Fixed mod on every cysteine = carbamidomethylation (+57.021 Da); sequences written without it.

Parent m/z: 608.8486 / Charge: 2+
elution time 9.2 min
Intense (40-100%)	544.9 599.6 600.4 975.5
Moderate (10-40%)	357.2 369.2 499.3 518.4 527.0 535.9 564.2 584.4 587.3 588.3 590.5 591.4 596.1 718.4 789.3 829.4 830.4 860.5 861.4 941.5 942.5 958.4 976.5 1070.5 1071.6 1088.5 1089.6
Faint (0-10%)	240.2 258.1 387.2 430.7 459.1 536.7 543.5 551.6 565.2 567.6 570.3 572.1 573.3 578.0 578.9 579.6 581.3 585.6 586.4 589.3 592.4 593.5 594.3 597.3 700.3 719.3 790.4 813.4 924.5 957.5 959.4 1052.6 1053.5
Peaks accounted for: 258.1 -> y2-18, 357.2 -> b3, 387.2 -> y3-17, 430.7 -> y8^2, 499.3 -> b5, 518.4 -> y4, 535.9 -> b10^2 or y10-18^2, 544.9 -> y10^2, 599.6 -> precursor-18^2, 700.3 -> y6-18, 718.4 -> y6, 719.3 -> y6 M+1, 789.3 -> y7, 790.4 -> y7 M+1, 813.4 -> b8, 860.5 -> y8, 861.4 -> y8 M+1, 924.5 -> b9-17, 941.5 -> b9, 942.5 -> b9 M+1, 957.5 -> y9-18, 958.4 -> y9-17, 959.4 -> y9-17 M+1, 975.5 -> y9, 976.5 -> y9 M+1, 1052.6 -> b10-18, 1070.5 -> b10, 1071.6 -> y10-17, 1088.5 -> y10, 1089.6 -> y10 M+1
Candidates, best first:
- KIDAAISNKEK (almost certain, 99%)
Mods: none | Molecular formula: C52H93N15O18 | Calculated monoisotopic mass: 1215.6823 Da | Precursor mass error: +0.3 ppm | Organism: Mus musculus | Measured neutral mass: 1215.683 Da | Order taken from the database: I6-S7

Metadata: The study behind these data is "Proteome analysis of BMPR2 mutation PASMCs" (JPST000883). Sample species: Mus musculus. Sample conditions: material: pulmonary artery smooth muscle cells; genotype: BMPR2 mutant, PERK conditional knockout; treatment: hypoxia. Digestion: trypsin. Instrument: Orbitrap Fusion ETD. The fragment scans are low resolution (about ±0.5 m/z).